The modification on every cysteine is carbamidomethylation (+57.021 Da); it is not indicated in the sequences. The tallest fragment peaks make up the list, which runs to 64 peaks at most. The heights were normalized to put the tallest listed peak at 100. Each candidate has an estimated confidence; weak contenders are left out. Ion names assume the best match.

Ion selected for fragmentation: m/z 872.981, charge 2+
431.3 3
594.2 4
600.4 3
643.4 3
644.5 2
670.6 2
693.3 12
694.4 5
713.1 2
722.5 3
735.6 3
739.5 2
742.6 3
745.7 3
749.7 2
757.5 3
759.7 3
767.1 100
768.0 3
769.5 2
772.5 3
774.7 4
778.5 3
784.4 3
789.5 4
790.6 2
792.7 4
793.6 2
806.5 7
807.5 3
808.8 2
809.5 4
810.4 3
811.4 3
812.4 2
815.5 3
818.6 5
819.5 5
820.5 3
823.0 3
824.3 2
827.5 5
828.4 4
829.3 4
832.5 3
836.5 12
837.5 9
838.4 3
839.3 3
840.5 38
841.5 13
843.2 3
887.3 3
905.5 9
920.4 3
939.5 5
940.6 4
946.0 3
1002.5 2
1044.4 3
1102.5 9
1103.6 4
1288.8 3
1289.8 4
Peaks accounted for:
767.1,y_13++
840.5,y_7+
841.5,y_7+ isotope
905.5,b_8+
1102.5,y_9+
806.5,b_7+
939.5,y_8+
940.6,y_8+ isotope
1103.6,y_9+ isotope
807.5,b_7+ isotope
643.4,b_6+
1002.5,b_9+
ID: LVPFGEYVPLQDVLR [0.90]
Mods: none; Calculated mass: 1743.9560 Da; Cleavages seen: 5 of 14; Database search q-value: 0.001; Precursor neutral mass: 1743.947 Da; Stretches of unproven order: L1-V2, P3-E6, L10-R15

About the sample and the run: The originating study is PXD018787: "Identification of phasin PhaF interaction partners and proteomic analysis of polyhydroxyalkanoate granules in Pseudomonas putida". The material is from Pseudomonas putida KT2440. Sample conditions: strain: KT2440; material: PHA granules; medium: M63 nitrogen-limited minimal medium with 15 mM sodium octanoate; time: 24 hours; extract: sucrose gradient granule isolation. Digestion was done with trypsin. Measured on LTQ Orbitrap Velos (CID). Fragment tolerance: 0.5 m/z.